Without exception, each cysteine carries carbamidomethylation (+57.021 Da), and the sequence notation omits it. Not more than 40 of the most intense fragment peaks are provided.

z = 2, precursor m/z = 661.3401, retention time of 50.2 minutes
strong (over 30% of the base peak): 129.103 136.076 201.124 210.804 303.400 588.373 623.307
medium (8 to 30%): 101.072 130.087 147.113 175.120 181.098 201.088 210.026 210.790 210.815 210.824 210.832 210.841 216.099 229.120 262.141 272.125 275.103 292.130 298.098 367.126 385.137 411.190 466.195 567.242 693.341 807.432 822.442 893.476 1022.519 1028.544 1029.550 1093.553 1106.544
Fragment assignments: 147.113 = y1+ +K; 262.141 = y2+ +D; 623.307 = y5+ +PYT; 822.442 = y7+ +AK; 893.476 = y8+ +A; 1022.519 = y9+ +E; 1093.553 = y10+ +A; 229.120 = b2+ +EV; 129.103 = y1-H2O+; 130.087 = y1-NH3+; 411.190 = b4-H2O+; 201.124 = a2+; 272.125 = internal AEA; 136.076 = Y immonium
Suggested sequence: EVAEAAKPYTDK (prob. 99%)
Mods: none
Chemical formula: C58H92N14O21
Calculated mass: 1320.6561 Da
Matched intensity: 38%
Bond coverage: 7 of 11
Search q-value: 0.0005
Protein match: GEO08256p1 (CT27394, Q9W306)
Protein's organism: Drosophila melanogaster
Stretches of unproven order: E1-V2, A6-K7, P8-T10

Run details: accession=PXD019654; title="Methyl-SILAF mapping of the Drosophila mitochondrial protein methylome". The biological material was derived from Drosophila melanogaster. Proteins were proteolysed with trypsin. Tandem mass spectra were obtained by HCD.